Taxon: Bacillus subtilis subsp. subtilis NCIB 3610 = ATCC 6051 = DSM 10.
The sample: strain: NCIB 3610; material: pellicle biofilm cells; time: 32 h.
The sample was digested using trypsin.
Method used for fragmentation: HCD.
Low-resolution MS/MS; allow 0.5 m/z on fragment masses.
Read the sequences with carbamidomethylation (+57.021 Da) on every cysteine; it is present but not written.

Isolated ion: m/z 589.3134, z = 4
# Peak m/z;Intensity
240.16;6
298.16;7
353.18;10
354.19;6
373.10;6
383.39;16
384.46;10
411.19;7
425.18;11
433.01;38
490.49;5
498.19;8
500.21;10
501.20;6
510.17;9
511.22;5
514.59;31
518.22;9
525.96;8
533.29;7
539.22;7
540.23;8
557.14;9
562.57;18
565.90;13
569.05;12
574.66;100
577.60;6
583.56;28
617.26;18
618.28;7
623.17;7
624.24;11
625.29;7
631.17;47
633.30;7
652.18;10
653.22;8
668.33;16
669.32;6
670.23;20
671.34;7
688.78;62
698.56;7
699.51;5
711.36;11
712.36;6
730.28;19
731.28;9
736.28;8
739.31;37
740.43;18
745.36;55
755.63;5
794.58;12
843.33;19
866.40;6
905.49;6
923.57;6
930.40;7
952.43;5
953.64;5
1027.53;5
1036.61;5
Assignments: 500.21: y4; 433.01: y7^2 +HAR; 525.96: y9^2 +AD; 574.66: y10^2 +P; 383.39: y10^3; 631.17: y11^2 +L; 745.36: y13^2 +LD; 794.58: y14^2 +V; 843.33: y15^2 +P; 562.57: y15^3; 557.14: b5; 670.23: b6 +L; 866.40: b8 +PV; 353.18: b3-18; 411.19: b4-17; 540.23: b5-17; 688.78: y12^2 or b13^2; 671.34: b6 isotope
Best hit: QLEGELPVLDLPADHARPPMR
Posterior probability: 99%
Modified residues: none; Molecular formula: C103H168N30O31S; Calculated mass: 2353.2212 Da; Error: +1.4 ppm; Explained intensity: 50%; Bond coverage: 9 of 20; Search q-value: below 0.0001; Source protein: Plipastatin synthase subunit C (ppsC, P39847); Organism: Bacillus subtilis; Order not shown by the fragments: Q1-E5, L9-D10, A13-D14, H15-R17, P18-R21